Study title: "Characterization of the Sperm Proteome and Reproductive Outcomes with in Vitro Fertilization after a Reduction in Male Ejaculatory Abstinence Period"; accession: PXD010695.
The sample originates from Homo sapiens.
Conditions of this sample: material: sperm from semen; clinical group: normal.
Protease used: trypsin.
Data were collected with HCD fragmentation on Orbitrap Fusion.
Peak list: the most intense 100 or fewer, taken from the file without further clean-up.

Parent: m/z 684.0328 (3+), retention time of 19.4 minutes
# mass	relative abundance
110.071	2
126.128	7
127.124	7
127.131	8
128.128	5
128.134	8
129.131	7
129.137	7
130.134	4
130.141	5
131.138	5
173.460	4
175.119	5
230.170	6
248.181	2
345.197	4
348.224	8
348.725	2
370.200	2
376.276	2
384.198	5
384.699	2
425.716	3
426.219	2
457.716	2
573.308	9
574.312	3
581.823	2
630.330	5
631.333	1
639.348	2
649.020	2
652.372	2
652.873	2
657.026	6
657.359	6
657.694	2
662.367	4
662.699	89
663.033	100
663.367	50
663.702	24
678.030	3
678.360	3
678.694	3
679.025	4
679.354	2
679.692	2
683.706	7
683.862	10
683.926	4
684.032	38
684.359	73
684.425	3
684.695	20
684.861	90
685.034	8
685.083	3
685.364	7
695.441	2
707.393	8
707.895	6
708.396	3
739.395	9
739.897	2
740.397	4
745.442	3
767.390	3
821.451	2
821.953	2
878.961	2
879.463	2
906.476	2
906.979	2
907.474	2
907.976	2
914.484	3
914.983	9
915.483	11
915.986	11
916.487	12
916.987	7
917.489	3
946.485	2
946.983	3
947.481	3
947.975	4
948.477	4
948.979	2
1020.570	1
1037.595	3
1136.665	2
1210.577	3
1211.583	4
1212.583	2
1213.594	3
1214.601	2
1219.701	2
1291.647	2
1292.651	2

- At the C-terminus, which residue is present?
  R, that is, arginine.

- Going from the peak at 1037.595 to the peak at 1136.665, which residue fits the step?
  The match is valine (V): gap 99.070, residue mass 99.068.

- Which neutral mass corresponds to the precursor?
  2049.077 Da, obtained as 3 × (m/z − 1.00728).

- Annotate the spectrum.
  m/z 110.071: imm(H)
m/z 126.128: reporter ion
m/z 127.124: reporter ion
m/z 127.131: reporter ion
m/z 128.128: reporter ion
m/z 128.134: reporter ion
m/z 129.131: reporter ion
m/z 129.137: reporter ion
m/z 130.134: reporter ion
m/z 130.141: reporter ion
m/z 131.138: reporter ion
m/z 175.119: y1
m/z 230.170: whole tag
m/z 345.197: b1
m/z 348.224: y3++
m/z 348.725: y3++ iso1
m/z 384.198: b5++
m/z 384.699: b5++ iso1
m/z 457.716: b6++
m/z 573.308: b3
m/z 574.312: b3 iso1
m/z 630.330: b4
m/z 631.333: b4 iso1
m/z 662.699: prec-CH4SO+++
m/z 663.033: prec-CH4SO+++ iso1
m/z 663.367: prec-CH4SO+++ iso2
m/z 663.702: prec-CH4SO+++ iso3
m/z 678.030: prec-H2O+++
m/z 678.360: prec-H2O+++ iso1
m/z 678.694: prec-H2O+++ iso2
m/z 679.025: prec-H2O+++ iso3
m/z 684.032: prec+++
m/z 695.441: y3
m/z 707.393: y10-CH4SO++
m/z 707.895: y10-CH4SO++ iso1
m/z 708.396: y10-CH4SO++ iso2
m/z 739.395: y10++
m/z 739.897: y10++ iso1
m/z 767.390: b5
m/z 1020.570: y6-NH3
m/z 1037.595: y6
m/z 1136.665: y7
m/z 1219.701: y8-CH4SO
m/z 1291.647: b10-CH4SO
m/z 1292.651: b10-CH4SO iso1

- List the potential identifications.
  [TMT6plex]-DIDGHM[Oxidation]VNLDK[TMT6plex]YR
Confidence: high, 99%

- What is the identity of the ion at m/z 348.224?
  Peak at m/z 348.224, assigned y3++: the last 3 residues (KYR), charge 2+.

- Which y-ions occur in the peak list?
  y1, y3, y6, y7 and y10.

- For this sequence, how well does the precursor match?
  We calculate m/z 684.0312, so the error is +2.3 ppm.

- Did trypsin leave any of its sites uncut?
  1, located after K11.